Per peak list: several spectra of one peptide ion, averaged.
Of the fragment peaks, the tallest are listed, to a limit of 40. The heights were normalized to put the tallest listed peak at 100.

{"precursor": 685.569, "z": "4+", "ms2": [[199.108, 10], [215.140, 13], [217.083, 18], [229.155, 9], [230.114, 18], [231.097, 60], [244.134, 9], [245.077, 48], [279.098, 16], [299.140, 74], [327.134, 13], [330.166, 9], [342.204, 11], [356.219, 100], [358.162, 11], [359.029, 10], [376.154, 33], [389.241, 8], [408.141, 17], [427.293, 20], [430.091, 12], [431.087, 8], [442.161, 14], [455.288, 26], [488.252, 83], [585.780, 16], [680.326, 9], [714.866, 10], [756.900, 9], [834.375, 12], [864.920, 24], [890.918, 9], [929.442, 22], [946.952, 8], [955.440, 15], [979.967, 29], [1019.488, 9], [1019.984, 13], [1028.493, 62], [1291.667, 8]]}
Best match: YYDELPTEGNEHGQAFRDVELEK
Conf.: highly likely
Alternatives: nothing close
Intensity explained: 36%
Bonds covered: 9 of 22
Order not fixed by the main ion series: E4-L5, G9-E11, G13-E20, L21-K23
Ion assignments:
ion	m/z
a2	299.14
b2	327.13
internal VEL	342.20
internal DEL	358.16
y3	389.24
internal YDE	408.14
b3	442.16
y12(2+)	714.87
y15(2+)	864.92
y16(2+)	929.44
y17(2+)	979.97
y18-18(2+)	1019.49
y18-17(2+)	1019.98
y18(2+)	1028.49
y11	1291.67

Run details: The sample was sourced from Escherichia coli. Fragmented using HCD.